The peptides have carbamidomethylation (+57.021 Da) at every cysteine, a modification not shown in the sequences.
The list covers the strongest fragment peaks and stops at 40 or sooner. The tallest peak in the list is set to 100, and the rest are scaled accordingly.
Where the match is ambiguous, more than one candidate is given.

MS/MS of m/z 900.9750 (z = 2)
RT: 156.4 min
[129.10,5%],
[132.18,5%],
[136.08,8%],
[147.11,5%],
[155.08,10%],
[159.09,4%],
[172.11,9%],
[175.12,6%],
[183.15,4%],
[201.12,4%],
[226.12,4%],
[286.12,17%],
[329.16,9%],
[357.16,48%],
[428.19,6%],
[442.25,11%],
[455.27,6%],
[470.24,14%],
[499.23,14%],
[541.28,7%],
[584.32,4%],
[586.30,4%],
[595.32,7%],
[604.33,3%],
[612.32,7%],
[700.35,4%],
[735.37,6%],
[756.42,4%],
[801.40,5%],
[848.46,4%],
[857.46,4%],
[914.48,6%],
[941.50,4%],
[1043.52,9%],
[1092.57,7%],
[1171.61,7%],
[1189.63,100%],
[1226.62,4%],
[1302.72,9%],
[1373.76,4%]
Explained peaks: 147.11 = y1; 604.33 = y5; 735.37 = y6; 848.46 = y7; 1092.57 = y9; 1189.63 = y10; 595.32 = y10++; 1302.72 = y11; 1373.76 = y12; 428.19 = b5; 499.23 = b6; 612.32 = b7; 129.10 = y1-H2O; 1171.61 = y10-H2O; 584.32 = a7; 155.08 = internal PG; 226.12 = internal APG; 286.12 = internal PGM; 357.16 = internal APGM; 455.27 = internal IPPF; 470.24 = internal PGMAI; 586.30 = internal PPFIM; 700.35 = internal PPFIMN
Peptide matches:
#1 AAPGMAIPPFIMNTLEK: high
Mods: none; Calculated monoisotopic mass: 1799.9314 Da; Precursor mass error: +2.2 ppm; Matched intensity: 74%; Cleavages seen: 8 of 16; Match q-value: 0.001; Organism: Mus musculus; Termini: one end was not made by the enzyme; Residues the ladder does not order: A1-M5, P9-F10, N13-E16

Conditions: Organism of origin: Mus musculus. Conditions of this sample: genotype: wild type. Protease: trypsin. Fragmentation: HCD; instrument: Q Exactive Plus.